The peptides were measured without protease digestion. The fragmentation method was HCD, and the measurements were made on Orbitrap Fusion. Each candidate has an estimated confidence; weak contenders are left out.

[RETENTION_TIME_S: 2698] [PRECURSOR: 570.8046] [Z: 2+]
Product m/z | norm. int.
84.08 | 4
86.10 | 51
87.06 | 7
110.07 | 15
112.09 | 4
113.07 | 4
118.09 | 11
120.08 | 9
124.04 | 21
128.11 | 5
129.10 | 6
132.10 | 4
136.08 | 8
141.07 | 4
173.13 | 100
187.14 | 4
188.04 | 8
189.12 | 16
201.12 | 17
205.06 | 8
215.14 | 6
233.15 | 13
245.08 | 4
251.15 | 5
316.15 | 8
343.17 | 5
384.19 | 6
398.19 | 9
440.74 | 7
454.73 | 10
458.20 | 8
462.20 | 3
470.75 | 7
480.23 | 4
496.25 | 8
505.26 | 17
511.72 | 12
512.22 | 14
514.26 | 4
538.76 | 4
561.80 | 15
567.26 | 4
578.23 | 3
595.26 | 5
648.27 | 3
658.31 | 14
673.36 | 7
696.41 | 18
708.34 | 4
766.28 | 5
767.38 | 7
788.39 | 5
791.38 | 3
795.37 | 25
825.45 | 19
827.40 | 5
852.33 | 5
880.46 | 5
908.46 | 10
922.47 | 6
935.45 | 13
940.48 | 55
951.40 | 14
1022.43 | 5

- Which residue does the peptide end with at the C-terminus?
  It is leucine or isoleucine (L/I).

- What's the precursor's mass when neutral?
  1139.595 Da. Working: subtract the proton mass 1.00728 from the m/z, then multiply by 2.

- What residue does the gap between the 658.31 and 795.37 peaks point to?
  Subtraction gives 137.06, which matches the residue mass of histidine (H) (137.06).

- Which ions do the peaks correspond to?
  132.10 [y1 +L], 233.15 [y2 +T], 696.41 [y6], 825.45 [y7 +E], 940.48 [y8 +D], 470.75 [y8²⁺], 201.12 [b2 +SL], 316.15 [b3 +D], 658.31 [b6 +EGR], 795.37 [b7 +H], 398.19 [b7²⁺], 908.46 [b8 +L], 454.73 [b8²⁺], 505.26 [b9²⁺ +T], 215.14 [y2-H2O], 922.47 [y8-H2O], 496.25 [b9-H2O²⁺], 173.13 [a2], 767.38 [a7], 880.46 [a8], 561.80 [parent-H2O²⁺], 245.08 [int DE], 251.15 [int HL], 343.17 [int EGR], 458.20 [int DEGR], 86.10 [immonium L/I], 110.07 [immonium H], 112.09 [immonium R-NH3]

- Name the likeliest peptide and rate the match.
  SLDEGRHLTL, 99%
Likely co-fragmented peptide: GM(ox)FDNRDVAV, 2+, precursor 570.26. Ions: 118.09 [y1], 189.12 [y2], 205.06 [b2], 673.36 [y6], 788.39 [y7], 852.33 [b7], 935.45 [y8], 951.40 [b8], 1022.43 [b9]